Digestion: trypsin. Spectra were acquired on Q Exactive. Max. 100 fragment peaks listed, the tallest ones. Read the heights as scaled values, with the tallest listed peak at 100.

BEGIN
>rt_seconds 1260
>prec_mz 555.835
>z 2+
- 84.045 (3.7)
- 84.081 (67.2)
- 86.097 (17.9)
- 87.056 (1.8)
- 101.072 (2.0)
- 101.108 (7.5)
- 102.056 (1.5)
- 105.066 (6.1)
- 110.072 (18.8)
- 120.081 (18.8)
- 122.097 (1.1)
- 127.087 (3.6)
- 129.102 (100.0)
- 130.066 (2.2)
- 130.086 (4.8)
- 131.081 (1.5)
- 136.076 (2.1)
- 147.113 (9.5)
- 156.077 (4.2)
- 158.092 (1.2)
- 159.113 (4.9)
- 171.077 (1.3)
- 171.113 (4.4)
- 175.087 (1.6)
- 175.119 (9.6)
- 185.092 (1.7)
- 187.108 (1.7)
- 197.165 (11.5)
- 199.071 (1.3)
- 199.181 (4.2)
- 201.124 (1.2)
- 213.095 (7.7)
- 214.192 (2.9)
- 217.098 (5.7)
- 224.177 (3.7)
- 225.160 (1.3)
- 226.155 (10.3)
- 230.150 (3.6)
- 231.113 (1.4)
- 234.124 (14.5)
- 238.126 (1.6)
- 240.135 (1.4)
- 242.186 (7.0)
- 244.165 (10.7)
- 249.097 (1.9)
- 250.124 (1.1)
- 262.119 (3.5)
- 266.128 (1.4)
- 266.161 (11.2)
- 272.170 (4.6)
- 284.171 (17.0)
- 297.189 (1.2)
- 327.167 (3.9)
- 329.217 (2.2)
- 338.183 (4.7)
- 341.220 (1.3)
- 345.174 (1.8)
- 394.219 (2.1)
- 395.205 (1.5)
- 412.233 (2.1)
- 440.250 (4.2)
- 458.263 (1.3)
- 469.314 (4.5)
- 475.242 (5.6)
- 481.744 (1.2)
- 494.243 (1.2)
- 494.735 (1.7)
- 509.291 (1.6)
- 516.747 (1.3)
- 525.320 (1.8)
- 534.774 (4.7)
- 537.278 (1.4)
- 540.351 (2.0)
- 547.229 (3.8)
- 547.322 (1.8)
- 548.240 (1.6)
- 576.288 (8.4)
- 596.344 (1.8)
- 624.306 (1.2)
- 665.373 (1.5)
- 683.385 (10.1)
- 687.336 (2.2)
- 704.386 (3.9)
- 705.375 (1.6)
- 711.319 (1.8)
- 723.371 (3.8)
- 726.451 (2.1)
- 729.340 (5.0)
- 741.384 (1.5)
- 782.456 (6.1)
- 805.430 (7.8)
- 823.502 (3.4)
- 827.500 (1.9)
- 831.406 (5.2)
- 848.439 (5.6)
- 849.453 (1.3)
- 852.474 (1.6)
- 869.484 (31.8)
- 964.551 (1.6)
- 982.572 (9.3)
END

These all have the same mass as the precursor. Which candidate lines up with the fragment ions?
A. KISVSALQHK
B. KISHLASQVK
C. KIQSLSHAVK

Option A. The b and y ions that match come to 13 for A, 7 for B and 5 for C.

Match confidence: confident
Fragment ions:
y(1): 147.113
y(2): 284.171
y(3): 412.233
y(4): 525.320
y(5): 596.344
y(6): 683.385
y(7): 782.456
y(8): 869.484
y(9): 982.572
b(2): 242.186
b(3): 329.217
b(8): 827.500
b(9): 964.551
y(1)-H2O: 129.102
y(1)-NH3: 130.086
y(2)-H2O: 266.161
y(3)-H2O: 394.219
y(3)-NH3: 395.205
y(6)-H2O: 665.373
y(8)-NH3: 852.474
b(2)-H2O: 224.177
b(2)-NH3: 225.160
b(7)-H2O(2+): 341.220
a(1): 101.108
a(2): 214.192
precursor-NH3(2+): 547.322
internal SVSA: 345.174
imm. Q-NH3: 84.045
imm. K-NH3: 84.081
imm. L/I: 86.097
imm. Q: 101.072
imm. H: 110.072